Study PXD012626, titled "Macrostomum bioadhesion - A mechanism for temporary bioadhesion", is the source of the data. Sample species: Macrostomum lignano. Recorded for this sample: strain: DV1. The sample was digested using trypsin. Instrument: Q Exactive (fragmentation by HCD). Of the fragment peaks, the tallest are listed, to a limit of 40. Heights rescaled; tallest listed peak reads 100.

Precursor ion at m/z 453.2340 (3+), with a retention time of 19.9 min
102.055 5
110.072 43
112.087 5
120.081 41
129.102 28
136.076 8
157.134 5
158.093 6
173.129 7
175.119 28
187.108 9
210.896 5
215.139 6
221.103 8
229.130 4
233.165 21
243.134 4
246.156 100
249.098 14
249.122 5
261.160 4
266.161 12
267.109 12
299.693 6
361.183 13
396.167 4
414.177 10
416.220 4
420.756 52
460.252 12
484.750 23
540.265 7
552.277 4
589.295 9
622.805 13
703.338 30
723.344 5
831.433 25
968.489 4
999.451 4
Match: IFEHKNEVDAR
Certainty: 0.99
Other contenders: none found
PTMs: none; Elemental formula: C59H92N18O19; Monoisotopic mass: 1356.6786 Da; Intensity explained: 74%; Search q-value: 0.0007
Peaks accounted for:
102.06,immonium E
110.07,immonium H
112.09,immonium R-NH3
120.08,immonium F
158.09,y1-NH3
175.12,y1
229.13,y2-NH3
233.17,a2
246.16,y2
249.10,EH-H2O internal
261.16,b2
266.16,HK internal
267.11,EH internal
361.18,y3
396.17,FEH-H2O internal
414.18,FEH internal
416.22,y7(2+)
460.25,y4
484.75,y8(2+)
540.27,y9-H2O(2+)
589.30,y5
622.81,y10(2+)
703.34,y6
831.43,y7
968.49,y8